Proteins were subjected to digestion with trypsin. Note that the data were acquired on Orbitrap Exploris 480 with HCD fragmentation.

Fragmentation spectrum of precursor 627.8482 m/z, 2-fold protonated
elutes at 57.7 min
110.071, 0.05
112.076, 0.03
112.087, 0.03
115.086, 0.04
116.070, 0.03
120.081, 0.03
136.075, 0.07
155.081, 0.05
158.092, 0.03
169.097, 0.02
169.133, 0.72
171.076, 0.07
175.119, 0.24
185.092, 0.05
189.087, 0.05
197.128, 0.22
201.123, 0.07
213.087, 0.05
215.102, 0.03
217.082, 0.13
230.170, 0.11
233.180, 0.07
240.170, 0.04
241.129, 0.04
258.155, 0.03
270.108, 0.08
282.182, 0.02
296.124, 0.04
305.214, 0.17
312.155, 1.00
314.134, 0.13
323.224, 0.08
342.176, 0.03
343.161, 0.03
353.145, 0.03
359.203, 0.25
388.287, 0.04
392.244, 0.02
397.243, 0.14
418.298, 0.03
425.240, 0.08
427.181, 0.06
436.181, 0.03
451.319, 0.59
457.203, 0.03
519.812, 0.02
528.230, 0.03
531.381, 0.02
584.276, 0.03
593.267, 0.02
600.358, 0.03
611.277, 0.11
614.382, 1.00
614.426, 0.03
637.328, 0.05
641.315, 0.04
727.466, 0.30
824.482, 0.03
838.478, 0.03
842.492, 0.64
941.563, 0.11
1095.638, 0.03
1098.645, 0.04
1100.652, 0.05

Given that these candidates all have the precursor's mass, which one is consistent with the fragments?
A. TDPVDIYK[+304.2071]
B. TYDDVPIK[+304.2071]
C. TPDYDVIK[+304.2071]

The answer is A, TDPVDIYK[+304.2071]. For the b and y ions, the match counts are 10 for A, 1 for B and 3 for C.

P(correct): 0.99
Assigned peaks: 451.319 -> y1, 614.382 -> y2, 727.466 -> y3, 842.492 -> y4, 941.563 -> y5, 519.812 -> y6^2, 217.082 -> b2, 314.134 -> b3, 528.230 -> b5, 641.315 -> b6, 824.482 -> y4-H2O, 296.124 -> b3-H2O, 189.087 -> a2, 169.133 -> PV-CO internal, 185.092 -> DP-CO internal, 197.128 -> PV internal, 213.087 -> DP internal, 215.102 -> VD internal, 312.155 -> DPV internal, 425.240 -> PVDI internal, 427.181 -> DPVD internal, 136.075 -> imm. Y, 305.214 -> intact tag